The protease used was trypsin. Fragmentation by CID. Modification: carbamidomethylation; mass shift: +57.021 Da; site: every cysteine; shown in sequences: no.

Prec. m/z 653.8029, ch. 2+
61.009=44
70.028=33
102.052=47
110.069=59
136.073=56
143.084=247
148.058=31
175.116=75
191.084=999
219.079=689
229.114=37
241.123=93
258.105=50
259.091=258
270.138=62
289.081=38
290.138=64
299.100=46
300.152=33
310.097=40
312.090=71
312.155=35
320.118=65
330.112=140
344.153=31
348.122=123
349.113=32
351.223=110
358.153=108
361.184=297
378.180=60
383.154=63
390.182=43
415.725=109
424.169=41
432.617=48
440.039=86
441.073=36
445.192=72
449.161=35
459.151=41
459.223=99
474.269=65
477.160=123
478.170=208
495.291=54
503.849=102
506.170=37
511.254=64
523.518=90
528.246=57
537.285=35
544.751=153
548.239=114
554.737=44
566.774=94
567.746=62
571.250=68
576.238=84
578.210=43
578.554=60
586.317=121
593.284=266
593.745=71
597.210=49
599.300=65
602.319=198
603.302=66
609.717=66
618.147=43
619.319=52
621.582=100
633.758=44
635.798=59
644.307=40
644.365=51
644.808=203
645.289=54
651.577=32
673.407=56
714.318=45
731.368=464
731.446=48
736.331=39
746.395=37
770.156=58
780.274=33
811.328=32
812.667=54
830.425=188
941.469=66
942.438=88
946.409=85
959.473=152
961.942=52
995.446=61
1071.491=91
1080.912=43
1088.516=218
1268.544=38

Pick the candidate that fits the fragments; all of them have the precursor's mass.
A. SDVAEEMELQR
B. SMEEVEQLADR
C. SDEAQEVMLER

(B)
b and y ions matched in the spectrum: 1 for A, 14 for B and 1 for C.

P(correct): 0.99
Labelled peaks: 175.116 (y1), 191.084 (a2), 219.079 (b2), 258.105 (int EQ), 259.091 (int EE), 300.152 (int LAD), 330.112 (b3-18), 344.153 (y3-17), 348.122 (b3), 361.184 (y3), 415.725 (y7^2+), 459.151 (b4-18), 474.269 (y4), 477.160 (b4), 548.239 (a5), 576.238 (b5), 602.319 (y5), 644.808 (prec-18^2+), 645.289 (prec-17^2+), 731.368 (y6), 830.425 (y7), 941.469 (y8-18), 942.438 (y8-17), 946.409 (b8), 959.473 (y8), 1071.491 (y9-17), 1088.516 (y9)